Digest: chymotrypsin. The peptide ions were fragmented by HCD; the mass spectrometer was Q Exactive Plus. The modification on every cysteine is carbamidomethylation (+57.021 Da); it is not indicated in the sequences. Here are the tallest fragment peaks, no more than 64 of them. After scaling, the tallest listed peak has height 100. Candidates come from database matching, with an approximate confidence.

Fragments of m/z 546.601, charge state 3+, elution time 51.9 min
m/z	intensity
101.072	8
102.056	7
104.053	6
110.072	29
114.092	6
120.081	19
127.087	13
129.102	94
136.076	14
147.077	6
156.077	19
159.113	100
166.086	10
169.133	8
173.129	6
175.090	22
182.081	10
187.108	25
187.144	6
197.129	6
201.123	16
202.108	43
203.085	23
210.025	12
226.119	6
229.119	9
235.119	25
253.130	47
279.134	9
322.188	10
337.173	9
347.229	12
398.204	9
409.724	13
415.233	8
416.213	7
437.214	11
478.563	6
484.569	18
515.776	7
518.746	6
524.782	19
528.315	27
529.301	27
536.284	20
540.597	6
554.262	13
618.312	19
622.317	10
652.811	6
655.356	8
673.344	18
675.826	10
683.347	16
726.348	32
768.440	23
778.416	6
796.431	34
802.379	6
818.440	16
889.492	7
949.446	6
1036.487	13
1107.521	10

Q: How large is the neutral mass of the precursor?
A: It is 1636.781 Da, since (m/z − 1.00728) × 3 gives that value.

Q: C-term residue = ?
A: Phenylalanine (F).

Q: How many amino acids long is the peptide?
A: The peptide is 14 residues long.

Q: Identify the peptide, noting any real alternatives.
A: SVTDKASFEHVDRF
Estimated probability: 99%
Other candidates: -

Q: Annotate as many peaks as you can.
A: 166.086 y1, 322.188 y2, 437.214 y3, 536.284 y4, 673.344 y5, 337.173 y5^2+, 802.379 y6, 949.446 y7, 1036.487 y8, 518.746 y8^2+, 1107.521 y9, 554.262 y9^2+, 618.312 y10^2+, 675.826 y11^2+, 726.348 y12^2+, 484.569 y12^3+, 187.108 b2, 159.113 a2, 540.597 p-18^3+, 416.213 int(TDKA), 102.056 imm(E), 110.072 imm(H), 120.081 imm(F)